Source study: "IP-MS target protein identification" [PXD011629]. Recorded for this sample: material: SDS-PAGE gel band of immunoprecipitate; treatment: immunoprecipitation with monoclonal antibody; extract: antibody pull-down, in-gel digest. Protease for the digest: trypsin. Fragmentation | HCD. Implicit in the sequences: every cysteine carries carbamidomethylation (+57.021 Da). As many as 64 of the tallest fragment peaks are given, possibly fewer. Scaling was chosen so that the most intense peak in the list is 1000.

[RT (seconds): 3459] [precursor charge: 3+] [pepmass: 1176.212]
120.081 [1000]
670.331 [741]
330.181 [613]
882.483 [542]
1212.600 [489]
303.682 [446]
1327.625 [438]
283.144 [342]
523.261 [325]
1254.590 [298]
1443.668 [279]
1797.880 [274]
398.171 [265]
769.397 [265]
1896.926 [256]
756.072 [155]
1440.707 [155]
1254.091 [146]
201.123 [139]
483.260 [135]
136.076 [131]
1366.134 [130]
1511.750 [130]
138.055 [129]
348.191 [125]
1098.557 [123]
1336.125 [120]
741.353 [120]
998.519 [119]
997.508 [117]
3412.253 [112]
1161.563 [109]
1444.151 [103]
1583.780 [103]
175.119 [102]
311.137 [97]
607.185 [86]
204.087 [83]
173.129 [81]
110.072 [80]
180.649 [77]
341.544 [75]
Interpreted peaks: {"imm(H)": 110.072, "imm(F)": 120.081, "imm(Y)": 136.076, "a2": 173.129, "y1": 175.119, "b2": 201.123, "internal FY-CO": 283.144, "internal FY": 311.137, "b3-H2O": 330.181, "b3": 348.191, "internal SFY": 398.171, "y4": 523.261, "y5": 670.331, "y6": 769.397, "y7": 882.483, "y8": 997.508, "y8+i": 998.519, "y9": 1098.557, "y10": 1212.600, "y24(2+)": 1254.091, "y24(2+)+i": 1254.590, "y11": 1327.625, "y12": 1440.707, "y13": 1511.750, "y17": 1797.880, "y18": 1896.926}
Putative peptide: ISFYMTNYGEEGTHVGSAAALDNTDLVFGQYR
How sure: 0.99
Elemental formula: C156H228N40O52S | Calculated mass: 3525.6147 Da | Order not shown by the fragments: I1-S2, Y4-Y8, G9-H14, G16-A19, G29-Y31